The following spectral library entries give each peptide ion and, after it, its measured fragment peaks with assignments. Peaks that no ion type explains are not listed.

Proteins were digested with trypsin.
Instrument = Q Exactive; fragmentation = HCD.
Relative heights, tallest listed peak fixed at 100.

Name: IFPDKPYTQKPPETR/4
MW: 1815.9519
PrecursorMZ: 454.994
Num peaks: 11
233.1638 39 a2
276.1655 22 y2
300.1602 29 y5++
341.1816 13 b6-NH3++
502.2611 36 y4
519.6067 9 y13+++
599.3129 100 y5
608.8191 22 y10++
672.8648 8 y11++
727.4052 13 y6
956.5142 10 y8
Estimated confidence: almost certain

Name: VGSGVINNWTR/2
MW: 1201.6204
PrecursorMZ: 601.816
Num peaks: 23
213.1587 4 int(VI)
226.1176 7 b3-H2O
228.1332 5 int(IN)
244.1285 10 b3
273.1550 16 a4
276.1656 8 y2
283.1389 11 b4-H2O
301.1498 19 b4
372.2236 17 a5
382.2068 6 b5-H2O
400.2172 7 b5
462.2445 9 y3
576.2867 17 y4
673.3038 7 y5-NH3
690.3294 70 y5
786.3883 6 y6-NH3
803.4127 100 y6
902.4765 16 y7
959.5040 26 y8
1046.5336 20 y9
1085.5404 4 y10-H2O
1086.5364 5 y10-NH3
1103.5547 42 y10
Estimated confidence: almost certain

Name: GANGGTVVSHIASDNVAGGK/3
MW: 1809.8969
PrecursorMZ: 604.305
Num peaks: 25
225.0962 23 b3-H2O
228.1326 11 int(VAG)
244.1311 20 y3-NH3
261.1545 29 y3
315.1637 15 y4-NH3
332.1953 57 y4
338.1820 11 int(SHI)
342.1789 18 int(NVAG)
534.7744 17 y11++
545.3095 15 y6
578.2864 25 y12++
627.8246 25 y13++
677.3594 20 y14++
747.3600 41 y8
756.3876 16 y16++
784.9011 37 y17++
818.3983 95 y9
824.3984 15 b19-NH3++
833.4127 27 y18-NH3++
841.9249 19 y18++
931.4662 100 y10
1050.5184 13 y11-H2O
1068.5336 19 y11
1155.5751 32 y12
1254.6328 12 y13
Estimated confidence: almost certain

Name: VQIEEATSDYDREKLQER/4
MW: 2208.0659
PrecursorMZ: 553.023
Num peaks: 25
200.1382 10 a2
211.1069 20 b2-NH3
215.1380 40 int(IE-CO)
228.1333 52 b2
231.0966 10 int(EE-CO)
241.0807 11 int(EE-H2O)
243.1328 25 int(IE)
259.0922 11 int(EE)
372.1742 9 int(IEE)
432.2196 10 y3
479.7734 32 y7++
545.3026 10 y4
610.3018 7 y9-NH3++
618.8178 55 y9++
652.3278 27 b6-H2O
676.3325 29 y10++
711.3378 9 y11-NH3++
719.8474 85 y11++
770.3706 67 y12++
797.3807 12 y13-NH3++
805.8882 72 y13++
861.4063 32 y14-H2O++
870.4096 100 y14++
925.9252 23 y15-H2O++
934.9308 60 y15++
Estimated confidence: almost certain

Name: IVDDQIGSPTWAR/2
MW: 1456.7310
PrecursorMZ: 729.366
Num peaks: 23
213.1591 12 b2
231.0614 6 int(DD)
244.0934 6 int(DQ)
246.1555 5 y2
328.1885 5 b3
330.1302 4 int(VDD)
357.1751 4 int(DQI)
359.1182 12 int(DDQ)
432.2332 5 y3
443.2123 4 b4
571.2726 8 b5
613.3088 6 y5-NH3
630.3346 22 y5
717.3634 14 y6
756.3822 4 y7-H2O
774.3866 100 y7
887.4686 41 y8
998.4965 11 y9-NH3
1015.5253 19 y9
1130.5541 14 y10
1227.5664 5 y11-H2O
1245.5786 56 y11
1344.6423 6 y12
Estimated confidence: highly likely